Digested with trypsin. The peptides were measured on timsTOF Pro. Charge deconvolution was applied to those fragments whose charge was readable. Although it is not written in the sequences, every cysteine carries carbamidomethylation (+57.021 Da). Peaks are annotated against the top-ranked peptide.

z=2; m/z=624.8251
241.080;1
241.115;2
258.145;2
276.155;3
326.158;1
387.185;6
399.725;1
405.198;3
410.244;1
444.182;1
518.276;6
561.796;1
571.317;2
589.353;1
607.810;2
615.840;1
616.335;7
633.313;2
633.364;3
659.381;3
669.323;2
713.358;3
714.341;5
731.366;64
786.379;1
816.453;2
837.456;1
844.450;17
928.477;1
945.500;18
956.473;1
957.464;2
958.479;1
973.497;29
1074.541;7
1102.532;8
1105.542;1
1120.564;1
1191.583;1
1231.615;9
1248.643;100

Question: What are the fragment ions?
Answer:
  258.145 y(2)-H2O
  276.155 y(2)
  387.185 y(3)-H2O
  405.198 y(3)
  410.244 b(4)-H2O
  518.276 y(4)
  616.335 b(6)
  633.313 y(5)
  713.358 b(7)-H2O
  714.341 b(7)-NH3
  731.366 b(7)
  816.453 a(8)
  844.450 b(8)
  945.500 a(9)
  956.473 b(9)-NH3
  973.497 b(9)
  1074.541 y(10)-H2O
  1102.532 b(10)
  1248.643 precursor

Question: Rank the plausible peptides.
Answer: RLASTSDIEEK (confidence 99%)

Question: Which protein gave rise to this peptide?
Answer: Protein phosphatase 1 regulatory subunit 12A (Ppp1r12a, Q9DBR7), residues 504 to 514.

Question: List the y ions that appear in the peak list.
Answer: y2, y3, y4 and y5.

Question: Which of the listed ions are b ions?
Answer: b6, b7, b8, b9 and b10.